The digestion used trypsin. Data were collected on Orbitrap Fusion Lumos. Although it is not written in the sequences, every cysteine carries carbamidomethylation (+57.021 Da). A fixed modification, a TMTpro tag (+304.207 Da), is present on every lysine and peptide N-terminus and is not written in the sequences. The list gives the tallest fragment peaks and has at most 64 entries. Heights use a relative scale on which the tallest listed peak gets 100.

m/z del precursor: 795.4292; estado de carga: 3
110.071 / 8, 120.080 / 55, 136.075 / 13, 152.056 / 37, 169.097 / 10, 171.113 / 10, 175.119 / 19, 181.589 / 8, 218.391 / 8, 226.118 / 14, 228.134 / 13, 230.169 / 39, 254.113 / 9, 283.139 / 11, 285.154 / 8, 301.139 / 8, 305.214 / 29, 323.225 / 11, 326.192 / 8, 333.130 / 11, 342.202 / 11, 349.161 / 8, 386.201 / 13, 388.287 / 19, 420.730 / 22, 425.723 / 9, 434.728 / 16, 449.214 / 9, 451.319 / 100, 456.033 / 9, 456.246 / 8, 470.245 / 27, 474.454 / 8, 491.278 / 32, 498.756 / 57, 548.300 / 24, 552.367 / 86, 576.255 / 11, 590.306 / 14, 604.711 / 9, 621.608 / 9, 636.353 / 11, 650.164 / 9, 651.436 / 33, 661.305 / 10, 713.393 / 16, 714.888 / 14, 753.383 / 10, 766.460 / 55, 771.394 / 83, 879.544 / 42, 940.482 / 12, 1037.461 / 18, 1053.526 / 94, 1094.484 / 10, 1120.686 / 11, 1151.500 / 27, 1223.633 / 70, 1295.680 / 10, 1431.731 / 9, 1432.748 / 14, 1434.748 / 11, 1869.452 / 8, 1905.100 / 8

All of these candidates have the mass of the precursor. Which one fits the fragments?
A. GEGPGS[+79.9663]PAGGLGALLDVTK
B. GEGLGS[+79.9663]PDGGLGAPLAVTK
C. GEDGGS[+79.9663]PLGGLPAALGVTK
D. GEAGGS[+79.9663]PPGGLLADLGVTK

Choice A (GEGPGS[+79.9663]PAGGLGALLDVTK).

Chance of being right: 99%
What each peak is: 451.319 (y_1), 1053.526 (b_10-H3PO4), 552.367 (y_2), 771.394 (b_6-H3PO4), 1223.633 (b_12-H3PO4), 766.460 (y_4), 879.544 (y_5), 651.436 (y_3), 491.278 (b_2), 305.214 (intact tag), 1151.500 (b_10), 548.300 (b_3), 1037.461 (b_8), 226.118 (int PAG), 228.134 (int GGL), 283.139 (int PAGG), 1120.686 (y_8), 342.202 (int LLD), 171.113 (int GL), 1094.484 (b_9), 169.097 (int PA), 285.154 (int GGLG)